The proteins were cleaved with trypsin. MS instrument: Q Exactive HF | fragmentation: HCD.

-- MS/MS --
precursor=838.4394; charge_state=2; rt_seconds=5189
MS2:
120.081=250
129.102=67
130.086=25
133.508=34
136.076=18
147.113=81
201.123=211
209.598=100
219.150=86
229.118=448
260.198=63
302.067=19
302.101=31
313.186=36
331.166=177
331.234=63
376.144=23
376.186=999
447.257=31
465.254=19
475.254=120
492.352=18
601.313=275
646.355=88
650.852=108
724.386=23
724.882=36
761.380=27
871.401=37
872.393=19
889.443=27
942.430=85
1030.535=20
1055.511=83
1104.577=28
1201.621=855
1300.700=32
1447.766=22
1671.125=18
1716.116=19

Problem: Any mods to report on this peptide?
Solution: The answer is no.

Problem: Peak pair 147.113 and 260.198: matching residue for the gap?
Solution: The interval measures 113.085 and matches leucine or isoleucine (L/I), residue mass 113.084.

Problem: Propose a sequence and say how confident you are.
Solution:
1. DIFVPSKQDWEALK - 99%

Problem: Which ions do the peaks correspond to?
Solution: 147.113 = y1 | 260.198 = y2 | 331.234 = y3 | 646.355 = y5 | 761.380 = y6 | 889.443 = y7 | 1104.577 = y9 | 1201.621 = y10 | 601.313 = y10 2+ | 1300.700 = y11 | 650.852 = y11 2+ | 1447.766 = y12 | 724.386 = y12 2+ | 229.118 = b2 | 376.186 = b3 | 475.254 = b4 | 1030.535 = b9 | 129.102 = y1-H2O | 130.086 = y1-NH3 | 201.123 = a2 | 313.186 = internal-PSK | 120.081 = immonium F | 724.882 = y12 2+ 13C

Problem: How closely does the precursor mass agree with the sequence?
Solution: Theoretical m/z 838.4381; mass error +1.5 ppm.

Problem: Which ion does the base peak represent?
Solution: The peak at m/z 376.186 is assigned to b3, which represents the first 3 residues (DIF), charge 1+.